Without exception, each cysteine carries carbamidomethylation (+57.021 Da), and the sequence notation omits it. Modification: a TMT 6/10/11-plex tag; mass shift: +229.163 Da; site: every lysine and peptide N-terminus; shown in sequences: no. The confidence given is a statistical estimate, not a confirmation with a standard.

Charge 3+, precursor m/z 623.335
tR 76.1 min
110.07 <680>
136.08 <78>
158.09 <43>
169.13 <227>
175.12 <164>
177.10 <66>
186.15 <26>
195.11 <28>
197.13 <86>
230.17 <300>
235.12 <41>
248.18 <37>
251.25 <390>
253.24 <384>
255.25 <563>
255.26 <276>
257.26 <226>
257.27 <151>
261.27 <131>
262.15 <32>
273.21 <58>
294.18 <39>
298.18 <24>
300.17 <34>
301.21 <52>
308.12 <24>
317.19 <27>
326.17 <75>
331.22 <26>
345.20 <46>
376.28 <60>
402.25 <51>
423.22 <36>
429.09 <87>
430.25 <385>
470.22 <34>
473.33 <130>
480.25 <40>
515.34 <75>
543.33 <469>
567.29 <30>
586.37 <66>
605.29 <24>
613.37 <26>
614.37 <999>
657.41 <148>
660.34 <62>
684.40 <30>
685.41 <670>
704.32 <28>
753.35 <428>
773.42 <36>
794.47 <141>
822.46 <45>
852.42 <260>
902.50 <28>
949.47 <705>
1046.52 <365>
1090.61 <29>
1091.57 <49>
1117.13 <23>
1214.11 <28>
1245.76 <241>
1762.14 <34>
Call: AEIAAHPPVEGSYAAR 99%
Modifications: only the fixed ones
Chemical formula: C80[13C]4H131N22[15N]O25
Calculated monoisotopic mass: 1866.9791 Da
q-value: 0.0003
Peaks accounted for: 614.37 is b4, 949.47 is y9, 110.07 is imm H, 685.41 is b5, 543.33 is b3, 753.35 is y7, 430.25 is b2, 1046.52 is y10, 230.17 is whole tag, 852.42 is y8, 169.13 is int(PV-CO), 175.12 is y1, 657.41 is a5, 794.47 is a6, 197.13 is int(PV), 136.08 is imm Y, 515.34 is a3, 326.17 is int(PVE), 586.37 is a4, 273.21 is a1, 301.21 is b1, 402.25 is a2, 822.46 is b6, 158.09 is y1-NH3, 235.12 is int(HP), 480.25 is y4, 294.18 is int(PPV), 423.22 is int(PPVE), 470.22 is int(PVEGS), 300.17 is y3-NH3, 567.29 is y5, 195.11 is int(PP), 317.19 is y3, 308.12 is int(GSY)

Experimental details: The biological material was derived from Cyprinodon variegatus. Conditions of this sample: run type: fraction series; material: liver; sex: male; TMT mix: 5 ethinyl estradiol 100 ng/L pools and 5 solvent control (DMSO) pools; time: 7 days exposure. The protease used was trypsin. Spectrometer: LTQ Orbitrap Elite.